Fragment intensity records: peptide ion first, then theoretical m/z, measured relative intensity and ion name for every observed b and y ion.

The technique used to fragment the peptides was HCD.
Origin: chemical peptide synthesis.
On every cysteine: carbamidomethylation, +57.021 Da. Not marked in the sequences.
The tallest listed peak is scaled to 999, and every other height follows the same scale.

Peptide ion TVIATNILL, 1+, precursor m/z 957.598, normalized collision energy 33
ion 201.123: 999 <b2>
ion 245.186: 54 <y2>
ion 314.207: 765 <b3>
ion 385.245: 480 <b4>
ion 486.292: 180 <b5>
ion 600.335: 365 <b6>
ion 713.419: 464 <b7>

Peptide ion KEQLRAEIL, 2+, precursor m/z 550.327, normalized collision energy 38
ion 132.102: 193 <y1>
ion 245.186: 89 <y2>
ion 258.145: 83 <b2>
ion 328.198: 33 <b5(2+)>
ion 363.716: 35 <b6(2+)>
ion 386.203: 32 <b3>
ion 428.238: 531 <b7(2+)>
ion 445.266: 3 <y4>
ion 484.780: 119 <b8(2+)>
ion 499.287: 23 <b4>
ion 601.367: 158 <y5>
ion 655.389: 52 <b5>
ion 714.451: 242 <y6>
ion 726.426: 36 <b6>
ion 842.509: 781 <y7>
ion 855.468: 489 <b7>
ion 968.552: 71 <b8>
ion 971.552: 999 <y8>

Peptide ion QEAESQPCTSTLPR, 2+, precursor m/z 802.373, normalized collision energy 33
ion 175.119: 41 <y1>
ion 258.108: 128 <b2>
ion 272.172: 176 <y2>
ion 329.146: 97 <b3>
ion 385.256: 39 <y3>
ion 417.711: 6 <y7(2+)>
ion 458.188: 39 <b4>
ion 466.237: 78 <y8(2+)>
ion 486.303: 33 <y4>
ion 545.220: 29 <b5>
ion 573.336: 68 <y5>
ion 673.279: 15 <b6>
ion 674.383: 61 <y6>
ion 834.414: 55 <y7>
ion 931.467: 999 <y8>
ion 1059.525: 93 <y9>
ion 1146.557: 176 <y10>
ion 1275.600: 77 <y11>
ion 1346.637: 124 <y12>
ion 1475.679: 7 <y13>

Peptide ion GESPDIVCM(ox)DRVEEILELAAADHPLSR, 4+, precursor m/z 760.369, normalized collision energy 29
ion 175.119: 272 <y1>
ion 187.071: 999 <b2>
ion 262.151: 94 <y2>
ion 274.103: 322 <b3>
ion 305.177: 159 <y5(2+)>
ion 398.209: 143 <y7(2+)>
ion 433.728: 303 <y8(2+)>
ion 469.246: 219 <y9(2+)>
ion 472.288: 577 <y4>
ion 512.279: 73 <y14(3+)>
ion 525.788: 150 <y10(2+)>
ion 590.309: 226 <y11(2+)>
ion 599.267: 139 <b6>
ion 609.347: 396 <y5>
ion 640.350: 143 <y17(3+)>
ion 646.852: 153 <y12(2+)>
ion 724.374: 429 <y6>
ion 727.704: 100 <y19(3+)>
ion 781.047: 579 <y20(3+)>
ion 795.411: 521 <y7>
ion 814.070: 824 <y21(3+)>
ion 851.765: 313 <y22(3+)>
ion 866.448: 576 <y8>
ion 890.107: 246 <y23(3+)>
ion 922.458: 841 <y24(3+)>
ion 937.485: 540 <y9>
ion 951.469: 382 <y25(3+)>
ion 1179.612: 189 <y11>

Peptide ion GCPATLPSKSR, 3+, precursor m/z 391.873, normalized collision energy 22
ion 175.119: 32 <y1>
ion 218.059: 239 <b2>
ion 262.151: 21 <y2>
ion 287.669: 32 <y5(2+)>
ion 344.211: 5 <y6(2+)>
ion 394.735: 35 <y7(2+)>
ion 430.253: 40 <y8(2+)>
ion 477.278: 19 <y4>
ion 478.780: 999 <y9(2+)>
ion 574.331: 243 <y5>
ion 687.415: 36 <y6>
ion 788.462: 77 <y7>
ion 859.500: 31 <y8>

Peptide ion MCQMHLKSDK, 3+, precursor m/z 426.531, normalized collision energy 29
ion 147.113: 307 <y1>
ion 175.090: 28 <y3(2+)>
ion 262.140: 95 <y2>
ion 292.078: 142 <b2>
ion 349.172: 362 <y3>
ion 364.208: 103 <y6(2+)>
ion 420.137: 157 <b3>
ion 429.729: 53 <y7(2+)>
ion 477.267: 219 <y4>
ion 493.758: 108 <y8(2+)>
ion 573.773: 999 <y9(2+)>
ion 590.351: 203 <y5>
ion 727.410: 333 <y6>
ion 858.450: 236 <y7>

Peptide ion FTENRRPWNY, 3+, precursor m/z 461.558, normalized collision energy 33
ion 182.081: 276 <y1>
ion 249.123: 35 <b2>
ion 296.124: 21 <y2>
ion 402.709: 26 <b6(2+)>
ion 446.233: 16 <y6(2+)>
ion 482.203: 17 <y3>
ion 503.254: 179 <y7(2+)>
ion 544.275: 62 <b8(2+)>
ion 567.776: 310 <y8(2+)>
ion 601.297: 396 <b9(2+)>
ion 618.299: 999 <y9(2+)>
ion 735.357: 23 <y5>
ion 804.411: 11 <b6>

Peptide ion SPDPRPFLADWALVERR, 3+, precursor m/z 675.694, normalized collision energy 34
ion 166.114: 516 <y2(2+)>
ion 175.119: 499 <y1>
ion 185.092: 53 <b2>
ion 300.119: 72 <b3>
ion 331.220: 63 <y2>
ion 372.230: 67 <y6(2+)>
ion 460.263: 51 <y3>
ion 465.269: 999 <y7(2+)>
ion 558.301: 65 <y9(2+)>
ion 559.331: 84 <y4>
ion 641.814: 45 <b11(2+)>
ion 672.415: 74 <y5>
ion 688.378: 49 <y11(2+)>
ion 736.904: 708 <y12(2+)>
ion 743.452: 62 <y6>
ion 920.995: 48 <y15(2+)>
ion 1096.542: 174 <b10>

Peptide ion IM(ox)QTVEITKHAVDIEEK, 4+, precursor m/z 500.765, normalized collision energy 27
ion 147.113: 272 <y1>
ion 203.103: 16 <y3(2+)>
ion 259.645: 33 <y4(2+)>
ion 261.127: 257 <b2>
ion 276.155: 262 <y2>
ion 389.185: 90 <b3>
ion 390.544: 34 <y10(3+)>
ion 405.198: 107 <y3>
ion 423.560: 67 <b11(3+)>
ion 428.238: 161 <y11(3+)>
ion 470.740: 199 <y8(2+)>
ion 471.252: 163 <y12(3+)>
ion 490.233: 524 <b4>
ion 494.926: 314 <b13(3+)>
ion 504.275: 64 <y13(3+)>
ion 518.282: 191 <y4>
ion 534.788: 150 <y9(2+)>
ion 537.958: 66 <y14(3+)>
ion 575.634: 249 <b15(3+)>
ion 580.644: 172 <y15(3+)>
ion 585.312: 625 <y10(2+)>
ion 589.301: 107 <b5>
ion 599.318: 122 <b10(2+)>
ion 618.649: 54 <b16(3+)>
ion 629.656: 681 <y16(3+)>
ion 633.309: 514 <y5>
ion 634.837: 177 <b11(2+)>
ion 641.854: 619 <y11(2+)>
ion 706.375: 999 <y12(2+)>
ion 718.344: 157 <b6>
ion 732.377: 112 <y6>
ion 741.885: 86 <b13(2+)>
ion 755.909: 103 <y13(2+)>
ion 798.427: 38 <b14(2+)>
ion 803.415: 121 <y7>
ion 806.433: 131 <y14(2+)>
ion 831.428: 148 <b7>
ion 940.473: 135 <y8>

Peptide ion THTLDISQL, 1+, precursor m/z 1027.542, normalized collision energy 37
ion 239.114: 999 <b2>
ion 340.162: 400 <b3>
ion 453.246: 43 <b4>
ion 568.273: 298 <b5>
ion 681.357: 41 <b6>

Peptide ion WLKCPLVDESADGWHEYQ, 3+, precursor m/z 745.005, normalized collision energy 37
ion 147.076: 793 <y1>
ion 300.171: 316 <b2>
ion 310.140: 269 <y2>
ion 343.178: 396 <b5(2+)>
ion 576.241: 999 <y4>
ion 588.296: 999 <b4>
ion 685.349: 105 <b5>
ion 798.433: 387 <b6>
ion 819.342: 448 <y6>
ion 897.502: 89 <b7>
ion 934.369: 546 <y7>
ion 1005.406: 259 <y8>
ion 1092.438: 355 <y9>
ion 1336.508: 138 <y11>

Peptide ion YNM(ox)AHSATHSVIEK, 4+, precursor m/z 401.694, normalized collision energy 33
ion 147.113: 999 <y1>
ion 276.155: 513 <y2>
ion 278.114: 104 <b2>
ion 317.126: 16 <b5(2+)>
ion 343.812: 31 <b9(3+)>
ion 356.703: 205 <y6(2+)>
ion 370.196: 115 <y10(3+)>
ion 372.822: 35 <b10(3+)>
ion 389.239: 586 <y3>
ion 393.875: 48 <y11(3+)>
ion 407.227: 112 <y7(2+)>
ion 442.745: 50 <y8(2+)>
ion 442.887: 107 <y12(3+)>
ion 480.902: 52 <y13(3+)>
ion 486.261: 239 <y9(2+)>
ion 488.308: 215 <y4>
ion 515.214: 54 <b9(2+)>
ion 554.791: 263 <y10(2+)>
ion 558.730: 56 <b10(2+)>
ion 575.340: 560 <y5>
ion 590.309: 125 <y11(2+)>
ion 663.827: 24 <y12(2+)>
ion 712.399: 101 <y6>
ion 813.446: 68 <y7>
ion 884.484: 67 <y8>
ion 892.362: 19 <b8>
ion 971.516: 129 <y9>